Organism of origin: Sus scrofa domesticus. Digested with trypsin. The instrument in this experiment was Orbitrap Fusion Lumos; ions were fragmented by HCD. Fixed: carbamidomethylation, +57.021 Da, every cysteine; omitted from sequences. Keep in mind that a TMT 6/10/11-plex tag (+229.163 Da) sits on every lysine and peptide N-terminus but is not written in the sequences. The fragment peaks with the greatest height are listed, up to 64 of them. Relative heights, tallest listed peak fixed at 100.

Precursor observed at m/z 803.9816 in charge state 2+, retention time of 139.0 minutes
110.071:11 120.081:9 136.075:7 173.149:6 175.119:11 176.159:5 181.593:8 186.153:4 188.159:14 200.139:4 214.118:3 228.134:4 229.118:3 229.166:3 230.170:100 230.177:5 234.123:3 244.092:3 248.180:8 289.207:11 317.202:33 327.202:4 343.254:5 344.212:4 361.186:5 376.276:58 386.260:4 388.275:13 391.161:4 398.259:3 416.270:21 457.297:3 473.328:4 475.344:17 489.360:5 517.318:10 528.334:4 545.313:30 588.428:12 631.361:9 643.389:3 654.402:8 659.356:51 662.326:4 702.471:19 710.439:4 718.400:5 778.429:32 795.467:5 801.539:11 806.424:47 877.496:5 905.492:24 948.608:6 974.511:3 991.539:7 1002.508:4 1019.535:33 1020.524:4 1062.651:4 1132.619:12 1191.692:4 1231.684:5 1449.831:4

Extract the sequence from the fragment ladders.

Precursor neutral mass is 1605.949 Da (m/z 803.9816, charge state 2+).

y series | from C-terminus | start H2O + H+ (19.018):
y1 376.276: +357.258 = K(+229.16)
y2 475.344: +99.068 = V
y3 588.428: +113.084 = L/I
y4 702.471: +114.043 = N
y5 801.539: +99.068 = V
y6 948.608: +147.069 = F
y7 1062.651: +114.043 = N
y8 1191.692: +129.041 = E
Remainder from the last y ion to MH+: 415.26 = possibly S + V, after taking off the terminal +229.16

Take a proton (1.007) as the start and read the b series from the N-terminus:
b1 317.202: +316.195 = S with the terminal +229.16
b2 416.270: +99.068 = V
b3 545.313: +129.043 = E
b4 659.356: +114.043 = N
b5 806.424: +147.068 = F
b6 905.492: +99.068 = V
b7 1019.535: +114.043 = N
b8 1132.619: +113.084 = L/I
b9 1231.684: +99.065 = V
Last b ion to whole peptide (MH+, less water): 357.26 = K(+229.16)

Match: SVENFVNLVK, calculated mass 1605.950 Da. The masses do not tell L from I, so that choice is not read from the ladders.

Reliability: 99%
Matched peaks:
mz,ion
120.08,immonium F
200.14,internal-NL-CO
214.12,internal-VN
228.13,internal-NL
229.12,internal-VE
230.17,cleaved tag
244.09,internal-EN
289.21,a1
317.20,b1
327.20,internal-VNL
361.19,internal-NFV
376.28,y1
388.28,a2
391.16,internal-ENF
398.26,b2-H2O
416.27,b2
475.34,y2
517.32,a3
545.31,b3
588.43,y3
631.36,a4
659.36,b4
702.47,y4
778.43,a5
795.47,precursor-NH3 2+
801.54,y5
806.42,b5
877.50,a6
905.49,b6
948.61,y6
991.54,a7
1002.51,b7-NH3
1019.54,b7
1062.65,y7
1132.62,b8
1191.69,y8
1231.68,b9